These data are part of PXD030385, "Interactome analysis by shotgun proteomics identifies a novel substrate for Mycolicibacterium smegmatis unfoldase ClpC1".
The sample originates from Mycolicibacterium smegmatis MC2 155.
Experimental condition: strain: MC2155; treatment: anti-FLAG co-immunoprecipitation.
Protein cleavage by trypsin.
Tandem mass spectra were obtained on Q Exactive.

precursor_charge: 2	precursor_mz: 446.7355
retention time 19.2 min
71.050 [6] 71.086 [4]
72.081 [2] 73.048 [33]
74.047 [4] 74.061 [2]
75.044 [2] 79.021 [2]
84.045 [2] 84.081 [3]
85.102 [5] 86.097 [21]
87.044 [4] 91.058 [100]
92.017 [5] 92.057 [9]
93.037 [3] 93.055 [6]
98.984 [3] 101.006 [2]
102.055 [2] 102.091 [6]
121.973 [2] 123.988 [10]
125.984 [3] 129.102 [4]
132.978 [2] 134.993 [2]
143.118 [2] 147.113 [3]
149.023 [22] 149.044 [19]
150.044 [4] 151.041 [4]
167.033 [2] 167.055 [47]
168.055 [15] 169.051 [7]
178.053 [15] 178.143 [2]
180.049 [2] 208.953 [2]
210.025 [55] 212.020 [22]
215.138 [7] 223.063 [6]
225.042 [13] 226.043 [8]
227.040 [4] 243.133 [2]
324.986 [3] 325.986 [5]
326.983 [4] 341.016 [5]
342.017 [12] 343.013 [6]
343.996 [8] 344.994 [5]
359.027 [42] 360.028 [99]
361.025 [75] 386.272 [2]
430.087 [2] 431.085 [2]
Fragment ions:
147.113 y1
243.133 b2
129.102 y1-H2O
215.138 a2
74.061 T immonium
84.045 E-H2O immonium
84.081 K-NH3 immonium
86.097 L/I immonium
102.055 E immonium
Rank 1: LETTTAEK
Conf.: 0.75
Close rivals: n/a